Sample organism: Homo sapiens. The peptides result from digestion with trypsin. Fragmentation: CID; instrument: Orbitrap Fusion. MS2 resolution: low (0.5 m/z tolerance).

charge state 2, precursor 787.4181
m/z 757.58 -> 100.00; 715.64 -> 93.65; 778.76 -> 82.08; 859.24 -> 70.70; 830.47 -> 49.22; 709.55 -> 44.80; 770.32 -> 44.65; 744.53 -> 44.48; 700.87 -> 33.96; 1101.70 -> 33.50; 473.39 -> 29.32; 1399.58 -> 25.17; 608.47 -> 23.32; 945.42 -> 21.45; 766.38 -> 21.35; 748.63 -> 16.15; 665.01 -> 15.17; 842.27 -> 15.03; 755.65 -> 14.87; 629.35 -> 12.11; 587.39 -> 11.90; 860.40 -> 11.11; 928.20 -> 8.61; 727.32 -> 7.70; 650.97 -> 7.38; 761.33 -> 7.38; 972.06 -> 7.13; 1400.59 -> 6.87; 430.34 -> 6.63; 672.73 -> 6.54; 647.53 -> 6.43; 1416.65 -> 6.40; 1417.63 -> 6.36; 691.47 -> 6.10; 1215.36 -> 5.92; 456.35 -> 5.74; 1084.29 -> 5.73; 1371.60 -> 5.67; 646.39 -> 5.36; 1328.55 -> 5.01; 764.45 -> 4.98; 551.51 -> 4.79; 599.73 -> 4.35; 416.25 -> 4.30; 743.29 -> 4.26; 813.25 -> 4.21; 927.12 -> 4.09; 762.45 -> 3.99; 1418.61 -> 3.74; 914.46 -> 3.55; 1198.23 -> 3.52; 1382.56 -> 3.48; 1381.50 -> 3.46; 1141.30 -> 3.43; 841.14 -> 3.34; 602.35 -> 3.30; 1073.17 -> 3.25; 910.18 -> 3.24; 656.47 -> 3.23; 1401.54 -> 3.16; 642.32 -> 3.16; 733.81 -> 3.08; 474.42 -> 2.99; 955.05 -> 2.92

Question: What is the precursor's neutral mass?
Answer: It is 1572.822 Da, since (m/z − 1.00728) × 2 gives that value.

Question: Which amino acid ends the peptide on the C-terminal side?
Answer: R (arginine).

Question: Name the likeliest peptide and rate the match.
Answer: [TMT6plex]-WGRDDIENIAR - confident

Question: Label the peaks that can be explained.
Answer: 715.64 (y6), 778.76 (precursor-H2O++), 859.24 (b5), 830.47 (y7), 744.53 (b4), 1101.70 (y9), 473.39 (y4 or b2), 1399.58 (b10), 608.47 (b8++), 945.42 (y8), 665.01 (b9++), 629.35 (b3), 860.40 (b5 M+1), 1400.59 (b10 M+1), 416.25 (b1), 602.35 (y5)

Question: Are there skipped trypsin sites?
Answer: Uncut after R3; total 1.

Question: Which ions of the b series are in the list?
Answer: b1, b3, b4, b5, b8, b9 and b10.

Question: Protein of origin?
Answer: SWI/SNF-related matrix-associated actin-dependent regulator of chromatin subfamily A member 5 (SMARCA5, O60264), residues 860 to 870.